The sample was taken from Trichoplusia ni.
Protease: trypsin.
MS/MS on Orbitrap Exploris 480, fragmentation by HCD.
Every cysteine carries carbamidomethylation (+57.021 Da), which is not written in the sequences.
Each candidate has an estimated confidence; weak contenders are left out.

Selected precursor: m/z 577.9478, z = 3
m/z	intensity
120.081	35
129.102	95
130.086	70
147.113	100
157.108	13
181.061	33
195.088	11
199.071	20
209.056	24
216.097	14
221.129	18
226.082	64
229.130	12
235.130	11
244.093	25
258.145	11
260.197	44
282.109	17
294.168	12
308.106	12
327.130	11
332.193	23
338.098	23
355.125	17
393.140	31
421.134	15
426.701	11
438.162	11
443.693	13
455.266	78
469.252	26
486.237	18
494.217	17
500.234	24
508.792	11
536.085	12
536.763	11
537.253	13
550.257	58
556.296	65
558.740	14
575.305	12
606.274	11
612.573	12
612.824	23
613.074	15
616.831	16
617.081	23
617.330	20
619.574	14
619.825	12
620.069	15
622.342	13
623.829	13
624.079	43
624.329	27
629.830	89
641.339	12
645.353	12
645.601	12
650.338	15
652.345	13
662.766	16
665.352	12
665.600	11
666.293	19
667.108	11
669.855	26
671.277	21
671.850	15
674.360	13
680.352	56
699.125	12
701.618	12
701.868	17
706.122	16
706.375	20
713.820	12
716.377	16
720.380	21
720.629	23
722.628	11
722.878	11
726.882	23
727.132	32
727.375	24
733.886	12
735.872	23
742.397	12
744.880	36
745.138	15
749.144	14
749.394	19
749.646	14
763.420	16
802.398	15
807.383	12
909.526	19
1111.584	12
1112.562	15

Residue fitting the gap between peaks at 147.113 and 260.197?
They sit 113.084 apart, and that matches leucine or isoleucine (L/I) (residue mass 113.084).

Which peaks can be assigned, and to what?
- y1+, 147.11
- y2+, 260.20
- y7+, 909.53
- y7++, 455.27
- y9+, 1111.58
- y9++, 556.30
- y10++, 629.83
- y11++, 680.35
- y12++, 744.88
- b2+, 244.09
- b9++, 558.74
- y1-H2O+, 129.10
- y1-NH3+, 130.09
- y12-H2O++, 735.87
- b2-H2O+, 226.08
- b3-H2O+, 355.13
- b11-H2O++, 671.28
- a2+, 216.10
- internal HREN, 537.25
- imm. F, 120.08

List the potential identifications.
ENETFSDHRENILK
Assignment confidence: 99%